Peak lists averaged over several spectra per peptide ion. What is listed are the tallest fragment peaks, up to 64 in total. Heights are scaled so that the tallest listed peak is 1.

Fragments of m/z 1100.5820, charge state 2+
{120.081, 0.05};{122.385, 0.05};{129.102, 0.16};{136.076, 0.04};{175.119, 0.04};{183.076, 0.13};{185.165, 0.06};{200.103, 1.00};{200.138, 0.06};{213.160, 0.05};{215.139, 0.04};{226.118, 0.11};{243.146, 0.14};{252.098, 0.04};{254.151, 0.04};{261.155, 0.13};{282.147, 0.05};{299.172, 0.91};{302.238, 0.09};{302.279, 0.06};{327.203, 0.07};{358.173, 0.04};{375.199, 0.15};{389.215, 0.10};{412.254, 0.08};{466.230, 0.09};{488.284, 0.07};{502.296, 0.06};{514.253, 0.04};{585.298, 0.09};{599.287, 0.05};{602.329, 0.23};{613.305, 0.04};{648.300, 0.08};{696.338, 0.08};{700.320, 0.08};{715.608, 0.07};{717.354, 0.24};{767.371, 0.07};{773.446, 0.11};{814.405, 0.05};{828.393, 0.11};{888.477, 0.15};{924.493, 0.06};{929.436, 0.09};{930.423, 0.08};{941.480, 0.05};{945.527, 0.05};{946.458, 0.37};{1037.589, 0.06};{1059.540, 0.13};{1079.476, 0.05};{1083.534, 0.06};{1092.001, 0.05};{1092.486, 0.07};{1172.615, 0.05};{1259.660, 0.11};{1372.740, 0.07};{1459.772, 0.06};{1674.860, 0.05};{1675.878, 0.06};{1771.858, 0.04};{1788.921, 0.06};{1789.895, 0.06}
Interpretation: AQVINTNSLSLITQN(deam)NINKN 98%
Mods: deamidation on N15
Formula: C92H158N28O34
Cleavages seen: 15 of 19
Protein match: Flagellin (fliC, P04949)
Order taken from the database: A1-Q2, T6-N7, T13-Q14, K19-N20
Peak assignments:
- 183.076: b2-NH3
- 185.165: internal-VI-CO
- 200.103: b2
- 213.160: internal-VI
- 215.139: internal-IT
- 243.146: y2-H2O
- 261.155: y2
- 282.147: b3-NH3
- 299.172: b3
- 327.203: internal-VIN
- 358.173: y3-NH3
- 375.199: y3
- 412.254: b4
- 488.284: y4
- 585.298: y5-NH3
- 602.329: y5
- 700.320: y6-NH3
- 717.354: y6
- 929.436: y8-NH3
- 946.458: y8
- 1059.540: y9
- 1172.615: y10
- 1259.660: y11
- 1372.740: y12
- 1459.772: y13
- 1674.860: y15
- 1675.878: y15 iso1
- 1771.858: y16-NH3
- 1788.921: y16
- 1789.895: y16 iso1

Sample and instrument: Source species: Escherichia coli. Peptides were fragmented with HCD.